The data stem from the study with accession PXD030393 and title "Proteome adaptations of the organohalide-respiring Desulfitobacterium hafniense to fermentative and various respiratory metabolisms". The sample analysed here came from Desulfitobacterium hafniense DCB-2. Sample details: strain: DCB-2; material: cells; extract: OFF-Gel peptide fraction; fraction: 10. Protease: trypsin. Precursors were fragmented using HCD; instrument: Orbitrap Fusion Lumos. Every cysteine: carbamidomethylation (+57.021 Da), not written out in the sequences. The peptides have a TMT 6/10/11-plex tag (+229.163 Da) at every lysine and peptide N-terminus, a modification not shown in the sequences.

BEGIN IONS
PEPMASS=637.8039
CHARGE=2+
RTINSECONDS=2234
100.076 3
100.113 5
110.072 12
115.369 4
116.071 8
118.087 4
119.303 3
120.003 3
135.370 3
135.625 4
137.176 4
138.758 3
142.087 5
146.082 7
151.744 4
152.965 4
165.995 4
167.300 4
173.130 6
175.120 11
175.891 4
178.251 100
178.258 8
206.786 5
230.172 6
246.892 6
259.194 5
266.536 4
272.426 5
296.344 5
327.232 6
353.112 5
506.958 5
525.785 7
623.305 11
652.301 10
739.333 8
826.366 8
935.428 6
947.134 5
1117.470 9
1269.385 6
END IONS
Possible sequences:
1. CFDSSHHR (confidence 0.95)
Modified residues: only the fixed ones | Formula: C50[13C]4H80N17[15N]O16S | Intensity explained: 20% | Bonds covered: 4 of 7 | Species: Desulfitobacterium hafniense | Residues the ladder does not order: C1-D3
Matched peaks: imm H 110.072, y1 175.120, cleaved tag 230.172, y5 623.305, b3 652.301, b4 739.333, b5 826.366